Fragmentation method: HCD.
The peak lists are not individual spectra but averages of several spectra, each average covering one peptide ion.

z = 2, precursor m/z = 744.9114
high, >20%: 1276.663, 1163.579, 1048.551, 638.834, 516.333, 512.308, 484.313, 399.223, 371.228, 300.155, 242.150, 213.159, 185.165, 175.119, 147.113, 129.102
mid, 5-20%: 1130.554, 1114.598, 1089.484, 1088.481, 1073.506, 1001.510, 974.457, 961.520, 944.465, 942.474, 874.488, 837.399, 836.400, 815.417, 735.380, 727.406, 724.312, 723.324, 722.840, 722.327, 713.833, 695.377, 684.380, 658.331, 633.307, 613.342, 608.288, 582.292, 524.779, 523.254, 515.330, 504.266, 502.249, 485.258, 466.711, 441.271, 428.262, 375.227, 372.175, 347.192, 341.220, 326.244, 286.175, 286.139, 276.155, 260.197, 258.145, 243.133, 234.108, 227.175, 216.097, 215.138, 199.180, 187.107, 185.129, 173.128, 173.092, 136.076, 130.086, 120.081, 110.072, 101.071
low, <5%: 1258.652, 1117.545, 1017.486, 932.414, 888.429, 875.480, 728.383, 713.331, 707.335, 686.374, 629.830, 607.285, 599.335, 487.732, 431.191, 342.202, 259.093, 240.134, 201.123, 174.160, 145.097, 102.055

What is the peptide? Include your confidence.
* VILDSSKLEEVEK, probability 0.99

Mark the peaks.
185.17,a2
213.16,b2
638.83,y11++
1276.66,y11
371.23,internal KLE
1163.58,y10
129.10,y1-H2O
147.11,y1
1048.55,y9
695.38,y12++
276.16,y2
258.15,y2-H2O
372.18,internal LEE
130.09,y1-NH3
582.29,y10++
961.52,y8
441.27,b4
504.27,y4
524.78,y9++
633.31,y5
874.49,y7
375.23,y3
326.24,b3
1114.60,b10
102.06,immonium E
629.83,y11-H2O++
1258.65,y11-H2O
728.38,y6-H2O
342.20,internal ILD
686.37,y12-H2O++
875.48,y7 M+1

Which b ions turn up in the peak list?
b2, b3, b4 and b10.

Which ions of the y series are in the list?
y1, y2, y3, y4, y5, y7, y8, y9, y10, y11 and y12.